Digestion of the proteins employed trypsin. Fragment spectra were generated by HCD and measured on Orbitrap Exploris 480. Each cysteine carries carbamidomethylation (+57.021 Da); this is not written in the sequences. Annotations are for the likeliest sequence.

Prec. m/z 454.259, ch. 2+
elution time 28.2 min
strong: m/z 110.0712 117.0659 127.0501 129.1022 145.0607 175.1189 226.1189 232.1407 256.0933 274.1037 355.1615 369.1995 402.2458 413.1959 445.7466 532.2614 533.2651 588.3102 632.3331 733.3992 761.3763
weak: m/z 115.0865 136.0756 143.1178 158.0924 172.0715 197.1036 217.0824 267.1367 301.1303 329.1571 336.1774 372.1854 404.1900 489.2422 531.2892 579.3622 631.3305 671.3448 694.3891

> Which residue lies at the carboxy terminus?
Arginine (R).

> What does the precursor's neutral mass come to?
In daltons, 906.503, from (m/z − 1.00728) × 2.

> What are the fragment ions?
175.1189 = y1 | 579.3622 = y4 | 694.3891 = y5 | 329.1571 = b3 | 733.3992 = b6 | 158.0924 = y1-NH3 | 197.1036 = b2-NH3 | 445.7466 = precursor-NH3²⁺ | 136.0756 = imm(Y)

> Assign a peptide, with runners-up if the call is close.
GRDIYKR
Estimated confidence: good

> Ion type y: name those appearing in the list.
y1, y4 and y5.

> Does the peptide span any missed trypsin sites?
The sequence shows 2: after R2 and K6.